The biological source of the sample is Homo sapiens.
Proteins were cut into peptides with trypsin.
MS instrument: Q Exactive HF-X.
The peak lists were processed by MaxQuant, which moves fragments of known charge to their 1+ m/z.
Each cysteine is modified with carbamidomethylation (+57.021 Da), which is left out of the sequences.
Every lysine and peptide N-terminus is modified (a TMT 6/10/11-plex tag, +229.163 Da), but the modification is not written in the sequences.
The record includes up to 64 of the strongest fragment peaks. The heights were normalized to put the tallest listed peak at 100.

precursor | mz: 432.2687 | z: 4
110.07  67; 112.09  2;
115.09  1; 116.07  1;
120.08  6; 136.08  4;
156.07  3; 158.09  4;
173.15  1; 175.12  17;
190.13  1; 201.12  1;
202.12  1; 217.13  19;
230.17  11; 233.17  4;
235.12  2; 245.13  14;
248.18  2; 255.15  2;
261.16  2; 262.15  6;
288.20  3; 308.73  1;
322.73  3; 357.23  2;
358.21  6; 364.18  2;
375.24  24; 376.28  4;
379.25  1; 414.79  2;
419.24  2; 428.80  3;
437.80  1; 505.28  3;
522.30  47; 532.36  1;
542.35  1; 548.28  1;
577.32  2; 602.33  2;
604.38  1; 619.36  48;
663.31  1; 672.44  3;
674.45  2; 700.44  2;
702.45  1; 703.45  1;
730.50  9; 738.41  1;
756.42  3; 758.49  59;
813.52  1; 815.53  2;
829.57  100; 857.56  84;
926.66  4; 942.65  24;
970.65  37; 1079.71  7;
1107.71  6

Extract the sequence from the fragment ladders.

The neutral mass of the precursor (m/z 432.2687, 4+) is 1725.046 Da.

y-ion series, C-terminus onward, starting at 19.018 (water plus a proton):
y1 175.12: +156.10 = R
y2 262.15: +87.03 = S
y3 375.24: +113.09 = L/I
y4 522.30: +147.06 = F
y5 619.36: +97.06 = P
y6 756.42: +137.06 = H
Delta (MH+ - last y): 969.63 = a stretch that the mass alone does not identify

b ions: N-terminus first, starting mass one proton (1.007):
b? 758.49: +757.48 = a stretch that the mass alone does not identify
b? 857.56: +99.07 = V
b? 970.65: +113.09 = L/I
b? 1107.71: +137.06 = H

From these steps alone: <gap 757.48>VLHPFLSR. Any L could be I.

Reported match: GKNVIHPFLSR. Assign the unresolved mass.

757.48: (tmt)-GK(tmt)N, 757.485 by calculation
Its calculated mass is 1725.046 Da, and the precursor gives 1725.046.

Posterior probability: 99%
Matched peaks: 175.12 is y1, 262.15 is y2, 375.24 is y3, 522.30 is y4, 619.36 is y5, 756.42 is y6, 322.73 is b2^2, 758.49 is b3, 857.56 is b4, 970.65 is b5, 1107.71 is b6, 158.09 is y1-17, 245.13 is y2-17, 357.23 is y3-18, 358.21 is y3-17, 505.28 is y4-17, 602.33 is y5-17, 738.41 is y6-18, 730.50 is a3, 829.57 is a4, 942.65 is a5, 1079.71 is a6, 201.12 is internal-LS, 233.17 is internal-FL-28, 235.12 is internal-HP, 261.16 is internal-FL, 110.07 is H immonium, 112.09 is R-17 immonium, 120.08 is F immonium, 230.17 is tag ion